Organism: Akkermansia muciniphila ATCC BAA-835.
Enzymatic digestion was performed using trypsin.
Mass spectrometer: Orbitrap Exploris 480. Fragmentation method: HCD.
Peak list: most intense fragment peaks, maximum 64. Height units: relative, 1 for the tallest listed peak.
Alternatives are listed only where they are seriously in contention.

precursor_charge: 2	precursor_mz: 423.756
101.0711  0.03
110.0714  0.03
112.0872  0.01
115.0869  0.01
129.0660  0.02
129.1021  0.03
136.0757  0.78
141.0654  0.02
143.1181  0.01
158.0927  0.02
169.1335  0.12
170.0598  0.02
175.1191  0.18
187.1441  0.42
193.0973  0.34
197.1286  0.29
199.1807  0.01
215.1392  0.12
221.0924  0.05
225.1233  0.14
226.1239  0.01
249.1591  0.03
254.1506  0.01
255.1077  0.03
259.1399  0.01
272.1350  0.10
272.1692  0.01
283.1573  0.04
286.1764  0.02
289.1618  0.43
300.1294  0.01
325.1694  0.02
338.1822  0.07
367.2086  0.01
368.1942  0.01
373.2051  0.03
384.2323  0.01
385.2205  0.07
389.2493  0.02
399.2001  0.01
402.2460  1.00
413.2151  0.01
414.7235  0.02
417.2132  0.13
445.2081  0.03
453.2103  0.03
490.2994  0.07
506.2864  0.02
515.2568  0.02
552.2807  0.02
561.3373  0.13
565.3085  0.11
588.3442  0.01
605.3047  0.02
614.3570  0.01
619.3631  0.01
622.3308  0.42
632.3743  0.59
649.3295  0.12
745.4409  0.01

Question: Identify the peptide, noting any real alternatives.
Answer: TLAATLTR (confidence 0.99)

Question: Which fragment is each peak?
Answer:
* 175.1191 = y1
* 389.2493 = y3
* 490.2994 = y4
* 561.3373 = y5
* 632.3743 = y6
* 215.1392 = b2
* 286.1764 = b3
* 158.0927 = y1-NH3
* 259.1399 = y2-NH3
* 272.1692 = y5-H2O²⁺
* 614.3570 = y6-H2O
* 197.1286 = b2-H2O
* 187.1441 = a2
* 112.0872 = Imm-R-NH3

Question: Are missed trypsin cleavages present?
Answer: None were missed.